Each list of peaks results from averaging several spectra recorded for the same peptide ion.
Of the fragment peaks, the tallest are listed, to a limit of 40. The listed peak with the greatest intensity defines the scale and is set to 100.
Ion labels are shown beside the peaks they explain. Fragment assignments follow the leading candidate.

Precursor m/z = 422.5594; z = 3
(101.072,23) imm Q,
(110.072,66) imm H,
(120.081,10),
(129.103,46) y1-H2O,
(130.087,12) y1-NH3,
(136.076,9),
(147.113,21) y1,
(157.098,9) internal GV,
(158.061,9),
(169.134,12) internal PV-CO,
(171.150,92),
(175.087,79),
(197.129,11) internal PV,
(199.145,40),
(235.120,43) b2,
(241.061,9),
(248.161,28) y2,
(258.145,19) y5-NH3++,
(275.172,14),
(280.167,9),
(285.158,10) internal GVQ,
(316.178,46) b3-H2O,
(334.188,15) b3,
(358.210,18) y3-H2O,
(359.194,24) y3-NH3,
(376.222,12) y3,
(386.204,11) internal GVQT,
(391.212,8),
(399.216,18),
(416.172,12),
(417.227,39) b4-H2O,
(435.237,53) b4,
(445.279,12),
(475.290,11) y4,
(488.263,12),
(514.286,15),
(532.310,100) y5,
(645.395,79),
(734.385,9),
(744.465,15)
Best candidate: HPVTPW[Oxidation]GVQTK
P(correct): 98%
Modified residues: oxidation on W6 | Molecular formula: C58H88N16O16 | Source protein: Large ribosomal subunit protein uL2 (rplB, P60422) | Position in protein: 243-253 | Taxon: Escherichia coli | Order not shown by the fragments: H1-P2, P5-W6

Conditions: The sample comes from Escherichia coli. Fragmentation mode: HCD.